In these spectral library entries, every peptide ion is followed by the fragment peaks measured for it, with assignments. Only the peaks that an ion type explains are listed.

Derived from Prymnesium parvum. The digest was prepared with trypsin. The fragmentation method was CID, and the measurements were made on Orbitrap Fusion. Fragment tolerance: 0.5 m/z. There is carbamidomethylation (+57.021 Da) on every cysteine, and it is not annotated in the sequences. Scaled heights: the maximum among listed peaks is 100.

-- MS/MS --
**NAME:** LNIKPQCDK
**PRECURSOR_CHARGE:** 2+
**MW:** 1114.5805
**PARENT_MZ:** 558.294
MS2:
[200.1,6%] = a2
[211.1,10%] = b2-NH3
[228.2,44%] = b2
[244.1,7%] = y2-H2O
[313.2,7%] = a3
[323.2,7%] = b3-H2O
[341.2,24%] = b3
[388.3,7%] = y6^2
[422.1,5%] = y3
[445.2,16%] = y7^2
[452.3,5%] = b4-NH3
[469.2,6%] = b4
[549.2,36%] = prec-H2O^2
[629.3,5%] = y5-H2O
[647.3,100%] = y5
[775.4,34%] = y6
[776.3,13%] = y6 iso1
[888.5,16%] = y7
[969.5,12%] = b8
Est. probability: 99%

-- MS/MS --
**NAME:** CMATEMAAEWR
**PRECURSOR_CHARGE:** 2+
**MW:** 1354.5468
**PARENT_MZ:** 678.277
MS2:
[361.2,23%] = y2
[363.0,19%] = b3
[488.3,26%] = y8-H2O^2
[490.2,22%] = y3
[561.3,31%] = y4
[575.3,27%] = b5-H2O
[632.3,33%] = y5
[633.4,16%] = y5 iso1
[669.4,100%] = prec-H2O^2
[763.4,30%] = y6
[866.3,17%] = b8
[892.5,18%] = y7
[993.5,27%] = y8
[995.4,19%] = b9
[1064.5,42%] = y9
Est. probability: 99%